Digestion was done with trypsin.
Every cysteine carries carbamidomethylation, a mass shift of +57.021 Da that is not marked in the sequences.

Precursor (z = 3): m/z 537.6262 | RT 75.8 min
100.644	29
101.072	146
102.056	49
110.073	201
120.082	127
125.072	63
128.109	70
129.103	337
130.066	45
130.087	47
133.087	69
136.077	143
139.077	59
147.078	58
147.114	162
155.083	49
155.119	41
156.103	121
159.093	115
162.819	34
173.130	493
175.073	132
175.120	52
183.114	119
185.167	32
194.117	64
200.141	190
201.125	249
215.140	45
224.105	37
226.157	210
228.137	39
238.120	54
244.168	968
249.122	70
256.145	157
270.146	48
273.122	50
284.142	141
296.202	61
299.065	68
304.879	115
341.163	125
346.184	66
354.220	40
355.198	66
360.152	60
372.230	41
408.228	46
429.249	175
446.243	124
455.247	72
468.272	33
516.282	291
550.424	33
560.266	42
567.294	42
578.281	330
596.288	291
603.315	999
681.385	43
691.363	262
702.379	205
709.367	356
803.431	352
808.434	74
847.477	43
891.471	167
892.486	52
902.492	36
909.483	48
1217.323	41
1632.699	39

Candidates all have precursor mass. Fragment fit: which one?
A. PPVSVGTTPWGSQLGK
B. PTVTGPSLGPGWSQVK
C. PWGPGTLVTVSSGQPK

Option C. Compare the matched b and y ions: 1 for A, 1 for B and 15 for C.

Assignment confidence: 99%
Fragment ions:
| m/z | ion |
|---|---|
| 101.072 | immonium Q |
| 129.103 | y1-H2O+ |
| 130.087 | y1-NH3+ |
| 147.078 | internal-SS-CO |
| 147.114 | y1+ |
| 155.083 | internal-GP |
| 159.093 | immonium W |
| 173.130 | internal-VT-CO |
| 175.073 | internal-SS |
| 183.114 | internal-VT-H2O |
| 201.125 | internal-VT |
| 215.140 | internal-TL |
| 226.157 | y2-H2O+ |
| 244.168 | y2+ |
| 256.145 | a2+ |
| 273.122 | internal-SGQ |
| 284.142 | b2+ |
| 341.163 | b3+ |
| 355.198 | y3-NH3+ |
| 360.152 | internal-SSGQ |
| 372.230 | y3+ |
| 429.249 | y4+ |
| 516.282 | y5+ |
| 578.281 | b6-H2O+ |
| 596.288 | b6+ |
| 603.315 | y6+ |
| 691.363 | b7-H2O+ |
| 702.379 | y7+ |
| 709.367 | b7+ |
| 803.431 | y8+ |
| 808.434 | b8+ |
| 891.471 | b9-H2O+ |
| 902.492 | y9+ |
| 909.483 | b9+ |